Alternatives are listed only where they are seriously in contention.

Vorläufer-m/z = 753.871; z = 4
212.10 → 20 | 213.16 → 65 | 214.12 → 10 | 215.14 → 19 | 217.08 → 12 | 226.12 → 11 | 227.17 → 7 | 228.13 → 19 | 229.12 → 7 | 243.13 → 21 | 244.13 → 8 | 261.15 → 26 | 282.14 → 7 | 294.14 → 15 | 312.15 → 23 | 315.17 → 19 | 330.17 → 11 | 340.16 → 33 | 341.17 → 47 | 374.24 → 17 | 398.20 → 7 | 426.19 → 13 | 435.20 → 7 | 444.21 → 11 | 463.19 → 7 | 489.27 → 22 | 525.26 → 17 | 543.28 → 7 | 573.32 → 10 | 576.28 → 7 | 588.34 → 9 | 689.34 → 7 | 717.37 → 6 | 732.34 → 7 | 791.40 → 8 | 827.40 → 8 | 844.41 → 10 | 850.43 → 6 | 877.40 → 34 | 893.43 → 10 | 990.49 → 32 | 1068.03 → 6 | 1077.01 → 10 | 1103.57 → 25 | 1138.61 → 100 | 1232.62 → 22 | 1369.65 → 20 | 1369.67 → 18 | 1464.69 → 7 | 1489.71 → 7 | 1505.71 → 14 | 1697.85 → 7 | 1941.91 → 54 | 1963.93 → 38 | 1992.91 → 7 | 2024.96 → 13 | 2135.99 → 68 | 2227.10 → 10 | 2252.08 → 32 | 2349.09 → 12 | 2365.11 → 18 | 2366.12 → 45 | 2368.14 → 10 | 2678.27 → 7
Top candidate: VLESINVQM[Carbamidomethyl]DENTLHEILC[Carbamidomethyl]EVDLNK (confidence 50%); else VLE[Carbamidomethyl]SINVQMDENTLHEILC[Carbamidomethyl]EVDLNK (confidence 5%); else VLESINVQMD[Carbamidomethyl]ENTLHEILC[Carbamidomethyl]EVDLNK (confidence 5%); else none of these (confidence 40%)
Measured neutral mass: 3011.455 Da
Peak labels for the first candidate:
212.10 → 20 [unassigned] | 213.16 → 65 [b2] | 214.12 → 10 [unassigned] | 215.14 → 19 [unassigned] | 217.08 → 12 [unassigned] | 226.12 → 11 [unassigned] | 227.17 → 7 [unassigned] | 228.13 → 19 [unassigned] | 229.12 → 7 [unassigned] | 243.13 → 21 [unassigned] | 244.13 → 8 [y2-NH3] | 261.15 → 26 [y2] | 282.14 → 7 [unassigned] | 294.14 → 15 [unassigned] | 312.15 → 23 [internal LES-H2O] | 315.17 → 19 [internal SIN] | 330.17 → 11 [internal LES] | 340.16 → 33 [unassigned] | 341.17 → 47 [unassigned] | 374.24 → 17 [y3] | 398.20 → 7 [unassigned] | 426.19 → 13 [unassigned] | 435.20 → 7 [unassigned] | 444.21 → 11 [internal ESIN] | 463.19 → 7 [unassigned] | 489.27 → 22 [y4] | 525.26 → 17 [unassigned] | 543.28 → 7 [y9-H2O++] | 573.32 → 10 [unassigned] | 576.28 → 7 [unassigned] | 588.34 → 9 [y5] | 689.34 → 7 [unassigned] | 717.37 → 6 [y6] | 732.34 → 7 [unassigned] | 791.40 → 8 [unassigned] | 827.40 → 8 [unassigned] | 844.41 → 10 [unassigned] | 850.43 → 6 [unassigned] | 877.40 → 34 [y7] | 893.43 → 10 [unassigned] | 990.49 → 32 [y8] | 1068.03 → 6 [unassigned] | 1077.01 → 10 [unassigned] | 1103.57 → 25 [y9] | 1138.61 → 100 [unassigned] | 1232.62 → 22 [y10] | 1369.65 → 20 [unassigned] | 1369.67 → 18 [y11] | 1464.69 → 7 [unassigned] | 1489.71 → 7 [unassigned] | 1505.71 → 14 [unassigned] | 1697.85 → 7 [y14] | 1941.91 → 54 [y16] | 1963.93 → 38 [unassigned] | 1992.91 → 7 [unassigned] | 2024.96 → 13 [unassigned] | 2135.99 → 68 [unassigned] | 2227.10 → 10 [unassigned] | 2252.08 → 32 [unassigned] | 2349.09 → 12 [unassigned] | 2365.11 → 18 [unassigned] | 2366.12 → 45 [unassigned] | 2368.14 → 10 [unassigned] | 2678.27 → 7 [unassigned]

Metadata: The origin of the sample is Mus musculus. The study asks how deficiency of insulin-degrading enzyme (IDE) affects protein homeostasis and the unfolded protein response in pancreatic beta cells. Islets from three IDE knockout and three wild-type non-obese diabetic (NOD) mice were compared by label-free proteomics, each sample injected three times. Sample conditions: strain: NOD; material: pancreatic islets. Digestion: trypsin. Analysis was carried out on timsTOF. The software merged each recognised isotope cluster into one peak at charge 1.